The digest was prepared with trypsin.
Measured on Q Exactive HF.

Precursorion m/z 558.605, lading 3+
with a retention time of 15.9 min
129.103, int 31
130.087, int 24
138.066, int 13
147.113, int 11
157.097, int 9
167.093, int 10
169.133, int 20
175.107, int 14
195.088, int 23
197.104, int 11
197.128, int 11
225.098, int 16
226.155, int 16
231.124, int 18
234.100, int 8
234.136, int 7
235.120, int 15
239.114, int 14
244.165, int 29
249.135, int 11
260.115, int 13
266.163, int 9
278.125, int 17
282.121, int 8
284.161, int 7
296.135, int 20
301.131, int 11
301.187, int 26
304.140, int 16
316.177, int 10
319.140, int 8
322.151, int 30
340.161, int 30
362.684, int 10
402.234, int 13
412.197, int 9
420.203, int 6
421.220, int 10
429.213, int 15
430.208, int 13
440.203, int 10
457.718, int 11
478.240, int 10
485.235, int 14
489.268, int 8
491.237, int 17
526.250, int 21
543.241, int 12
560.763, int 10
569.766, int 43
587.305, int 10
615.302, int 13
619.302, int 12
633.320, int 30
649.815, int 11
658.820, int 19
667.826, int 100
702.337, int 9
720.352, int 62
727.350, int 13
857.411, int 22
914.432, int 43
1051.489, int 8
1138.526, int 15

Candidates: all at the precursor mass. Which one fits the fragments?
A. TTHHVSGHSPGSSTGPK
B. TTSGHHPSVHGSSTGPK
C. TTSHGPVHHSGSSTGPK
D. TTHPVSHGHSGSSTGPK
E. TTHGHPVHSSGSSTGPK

Answer: D
Tally of matched b and y ions: 11 for A, 6 for B, 9 for C, 18 for D and 9 for E.

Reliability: almost certain
Peak annotations:
mz,ion
147.113,y1
244.165,y2
301.187,y3
402.234,y4
489.268,y5
633.320,y7
720.352,y8
857.411,y9
429.213,y9++
914.432,y10
457.718,y10++
1051.489,y11
526.250,y11++
1138.526,y12
569.766,y12++
619.302,y13++
667.826,y14++
491.237,y15+++
340.161,b3
129.103,y1-H2O
130.087,y1-NH3
226.155,y2-H2O
284.161,y3-NH3
702.337,y8-H2O
420.203,y9-H2O++
560.763,y12-H2O++
658.820,y14-H2O++
727.350,y15-H2O++
322.151,b3-H2O
175.107,a2
167.093,HG-CO internal
169.133,PV-CO internal
195.088,HG internal
197.104,SH-CO internal
197.128,PV internal
225.098,SH internal
235.120,HP internal
239.114,TH internal
282.121,SHG internal
421.220,HPVS internal
478.240,PVSHG internal
615.302,PVSHGH internal